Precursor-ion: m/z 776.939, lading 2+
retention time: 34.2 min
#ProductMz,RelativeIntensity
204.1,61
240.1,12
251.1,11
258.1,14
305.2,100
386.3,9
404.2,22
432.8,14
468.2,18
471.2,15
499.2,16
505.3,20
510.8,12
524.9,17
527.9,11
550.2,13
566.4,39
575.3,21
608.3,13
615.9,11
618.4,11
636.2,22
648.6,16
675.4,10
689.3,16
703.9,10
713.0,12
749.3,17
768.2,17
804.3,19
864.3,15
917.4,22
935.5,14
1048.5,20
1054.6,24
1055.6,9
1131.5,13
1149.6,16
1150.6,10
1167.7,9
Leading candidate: KEGALHLDALTVTGK, 0.99
Modified residues: none
Calculated mass: 1551.8621 Da
Cleavages seen: 12 of 14
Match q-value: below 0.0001
Protein: Dihydroxy-acid dehydratase (ilvD, P51785)
Protein positions: 334-348
Taxon: Bacillus subtilis
Order taken from the database: G3-A4, G14-K15
Interpreted peaks:
- y3, 305.2
- y2, 204.1
- b11-H2O++, 566.4
- y10, 1054.6
- y9 or b9-H2O, 917.4
- y4, 404.2
- b6, 636.2
- b11++ or y11-H2O++, 575.3
- y5, 505.3
- b10, 1048.5
- y8, 804.3
- b9++, 468.2
- b7, 749.3
- b10++, 524.9
- y13++, 648.6
- y7, 689.3
- b11, 1149.6
- b5, 499.2
- a5, 471.2
- b8, 864.3
- b2, 258.1
- b8++, 432.8
- b9, 935.5
- b11-H2O, 1131.5
- a6, 608.3
- y14++, 713.0
- b2-H2O, 240.1
- y6, 618.4
- y10++, 527.9
- b14++ or y14-H2O++, 703.9
- b13++, 675.4
- b11 isotope, 1150.6
- y10 isotope, 1055.6
- b4 or y4-H2O, 386.3
- y11, 1167.7

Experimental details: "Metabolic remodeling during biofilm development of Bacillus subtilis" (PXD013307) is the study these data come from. The biological material was derived from Bacillus subtilis subsp. subtilis NCIB 3610 = ATCC 6051 = DSM 10. Recorded for this sample: strain: NCIB 3610; material: pellicle biofilm cells; time: 28 h. Proteolytic enzyme: trypsin. Peptide fragmentation: HCD. Fragments were measured at unit resolution, so match them within 0.5 m/z.